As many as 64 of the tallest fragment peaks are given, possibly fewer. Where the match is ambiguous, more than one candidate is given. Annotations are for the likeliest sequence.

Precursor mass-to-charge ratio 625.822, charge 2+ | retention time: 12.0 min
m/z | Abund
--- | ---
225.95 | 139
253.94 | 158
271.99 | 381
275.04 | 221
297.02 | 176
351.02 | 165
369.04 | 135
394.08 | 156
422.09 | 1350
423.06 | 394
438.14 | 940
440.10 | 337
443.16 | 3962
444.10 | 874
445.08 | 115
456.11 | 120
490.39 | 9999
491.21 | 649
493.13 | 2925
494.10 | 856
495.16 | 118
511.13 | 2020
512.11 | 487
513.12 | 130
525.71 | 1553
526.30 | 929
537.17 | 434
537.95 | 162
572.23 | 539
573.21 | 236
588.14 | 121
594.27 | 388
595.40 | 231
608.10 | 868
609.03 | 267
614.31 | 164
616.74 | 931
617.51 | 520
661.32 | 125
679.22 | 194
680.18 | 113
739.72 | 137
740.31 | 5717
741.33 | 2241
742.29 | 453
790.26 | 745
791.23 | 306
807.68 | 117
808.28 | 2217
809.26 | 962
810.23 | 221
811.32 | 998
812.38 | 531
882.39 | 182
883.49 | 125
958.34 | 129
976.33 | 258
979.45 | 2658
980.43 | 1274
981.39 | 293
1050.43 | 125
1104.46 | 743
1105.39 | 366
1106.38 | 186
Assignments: y2+ 275.04; y4+ 443.16; y5+ 572.23; y7+ 740.31; y8+ 811.32; y10+ 979.45; y10++ 490.39; y11++ 525.71; b3+ 271.99; b5+ 440.10; b6+ 511.13; b7+ 608.10; b8+ 679.22; b9+ 808.28; b11+ 976.33; b5-H2O+ 422.09; b6-H2O+ 493.13; b9-H2O+ 790.26; precursor-H2O++ 616.74; y4+ iso1 444.10; b6-H2O+ iso1 494.10; b6+ iso1 512.11; y5+ iso1 573.21; b7+ iso1 609.03; b8+ iso1 680.18; y7+ iso1 741.33; b9-H2O+ iso1 791.23; b9+ iso1 809.26; y8+ iso1 812.38; y10+ iso1 980.43
Sequence: EAAPAAPAEPAKQ
Confidence: 99%
PTMs: none
Calculated mass: 1249.6303 Da
Bond coverage: 8 of 12
Observed mass: 1249.629 Da
Stretches of unproven order: E1-A2, P4-A5, P10-A11, K12-Q13

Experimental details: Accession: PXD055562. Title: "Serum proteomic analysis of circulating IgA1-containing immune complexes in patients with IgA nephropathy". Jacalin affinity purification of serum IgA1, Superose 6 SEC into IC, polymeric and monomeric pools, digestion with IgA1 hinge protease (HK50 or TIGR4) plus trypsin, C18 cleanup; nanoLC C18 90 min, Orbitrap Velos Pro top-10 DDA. Conditions of this sample: organism: Homo sapiens; material: blood serum; extract: polymeric IgA1 fraction. Cleavage enzyme: trypsin. The mass spectrometer was LTQ Orbitrap Velos. Expect fragment mass errors of up to 0.5 m/z.